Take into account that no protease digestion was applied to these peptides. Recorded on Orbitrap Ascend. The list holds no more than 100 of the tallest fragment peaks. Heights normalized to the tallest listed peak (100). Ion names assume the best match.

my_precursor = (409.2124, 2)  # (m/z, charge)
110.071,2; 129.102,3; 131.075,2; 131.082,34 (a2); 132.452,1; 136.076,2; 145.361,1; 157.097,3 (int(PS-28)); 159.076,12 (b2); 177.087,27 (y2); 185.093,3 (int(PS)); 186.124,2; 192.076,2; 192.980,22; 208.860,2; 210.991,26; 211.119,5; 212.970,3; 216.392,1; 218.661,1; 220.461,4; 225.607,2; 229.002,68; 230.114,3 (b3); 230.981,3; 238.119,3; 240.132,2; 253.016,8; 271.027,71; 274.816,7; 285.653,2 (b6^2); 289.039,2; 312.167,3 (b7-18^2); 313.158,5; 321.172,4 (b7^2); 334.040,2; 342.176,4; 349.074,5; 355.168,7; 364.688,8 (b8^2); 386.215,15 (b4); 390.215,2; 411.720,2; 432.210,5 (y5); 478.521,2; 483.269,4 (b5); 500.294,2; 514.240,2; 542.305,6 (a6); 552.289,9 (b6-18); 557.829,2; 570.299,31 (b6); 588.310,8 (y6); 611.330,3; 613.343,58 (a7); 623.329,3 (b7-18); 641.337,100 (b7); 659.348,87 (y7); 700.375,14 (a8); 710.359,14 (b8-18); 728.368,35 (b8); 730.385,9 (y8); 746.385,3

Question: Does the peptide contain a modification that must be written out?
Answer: Modifications to report: none.

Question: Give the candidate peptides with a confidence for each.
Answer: SAARPSASA
Certainty: 0.99
Lower-ranked matches: none found

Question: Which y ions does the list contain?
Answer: y2, y5, y6, y7 and y8.

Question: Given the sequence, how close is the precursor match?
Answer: m/z calculated: 409.2118. Resulting error: +1.5 ppm.

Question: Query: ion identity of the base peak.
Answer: Peak at m/z 641.337, assigned b7: the first 7 residues (SAARPSA), charge 1+.

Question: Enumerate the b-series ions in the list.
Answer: b2, b3, b4, b5, b6, b7 and b8.